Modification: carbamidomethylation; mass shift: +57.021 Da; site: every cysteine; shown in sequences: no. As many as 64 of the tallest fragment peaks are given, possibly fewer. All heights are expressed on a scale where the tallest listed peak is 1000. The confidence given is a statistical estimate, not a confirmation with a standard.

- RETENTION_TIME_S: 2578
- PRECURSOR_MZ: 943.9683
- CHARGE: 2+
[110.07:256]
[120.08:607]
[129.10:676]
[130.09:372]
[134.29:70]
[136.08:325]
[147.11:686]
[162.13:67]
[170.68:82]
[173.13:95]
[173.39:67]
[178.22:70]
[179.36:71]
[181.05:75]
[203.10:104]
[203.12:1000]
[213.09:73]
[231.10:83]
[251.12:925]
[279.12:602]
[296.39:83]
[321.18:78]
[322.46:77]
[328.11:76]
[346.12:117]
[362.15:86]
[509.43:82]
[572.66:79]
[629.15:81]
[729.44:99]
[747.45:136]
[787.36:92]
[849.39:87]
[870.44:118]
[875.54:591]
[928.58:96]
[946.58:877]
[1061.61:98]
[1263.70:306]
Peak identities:
ion	m/z
y1	147.11
y7	875.54
y8	946.58
y9	1061.61
y11	1263.70
y15^2	870.44
b2	279.12
y1-18	129.10
y1-17	130.09
y8-18	928.58
b3-18	362.15
a2	251.12
int(TT)	203.10
int(TE-18)	213.09
int(TE)	231.10
int(TED-18)	328.11
int(TED)	346.12
int(PFRLSK)	729.44
imm(F)	120.08
Best hit: FMTEDTTDAPFRLSKK
Chance of being right: 90%
Alternatives: none close
Mods: none | Molecular formula: C83H131N21O27S | Mass error: -1.2 ppm | Bond coverage: 7 of 15 | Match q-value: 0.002 | Source protein: Leukocyte elastase inhibitor A (Serpinb1a, Q9D154) | Protein positions: 175-190

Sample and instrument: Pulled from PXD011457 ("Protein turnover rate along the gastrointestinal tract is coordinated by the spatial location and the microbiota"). The biological source of the sample is Mus musculus. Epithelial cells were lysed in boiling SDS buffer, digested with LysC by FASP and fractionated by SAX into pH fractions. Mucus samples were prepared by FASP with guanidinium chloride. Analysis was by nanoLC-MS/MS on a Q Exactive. Sample conditions: fraction: SAX fraction pH 3. Fragmented by HCD.